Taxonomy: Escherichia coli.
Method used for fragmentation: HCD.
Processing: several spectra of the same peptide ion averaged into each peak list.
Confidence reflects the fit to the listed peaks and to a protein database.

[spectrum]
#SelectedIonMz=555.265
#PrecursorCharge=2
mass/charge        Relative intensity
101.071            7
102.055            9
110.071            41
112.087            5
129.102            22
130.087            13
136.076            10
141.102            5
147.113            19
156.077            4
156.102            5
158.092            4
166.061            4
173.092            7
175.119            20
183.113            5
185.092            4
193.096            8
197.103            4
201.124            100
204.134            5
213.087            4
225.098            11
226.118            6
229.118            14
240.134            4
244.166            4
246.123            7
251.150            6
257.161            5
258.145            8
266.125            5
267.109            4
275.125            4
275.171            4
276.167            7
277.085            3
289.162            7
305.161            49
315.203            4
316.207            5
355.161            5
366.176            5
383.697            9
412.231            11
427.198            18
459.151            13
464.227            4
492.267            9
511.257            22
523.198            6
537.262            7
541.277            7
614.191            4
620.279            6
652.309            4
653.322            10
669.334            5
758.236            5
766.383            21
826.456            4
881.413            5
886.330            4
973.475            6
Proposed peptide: DIDPQEHQK (near certain)
PTMs: none
Calculated monoisotopic mass: 1108.5149 Da
Matched intensity: 48%
Stretches of unproven order: D1-I2
Marked peaks:
y1 147.113
y2 275.171
y3 412.231
y4 541.277
y5 669.334
y6 766.383
y6++ 383.697
y7 881.413
b2 229.118
y1-H2O 129.102
y1-NH3 130.087
y2-H2O 257.161
y2-NH3 258.145
y5-NH3 652.309
a2 201.124
internal PQE 355.161
internal PQEHQ 620.279
imm(Q) 101.071
imm(E) 102.055
imm(H) 110.071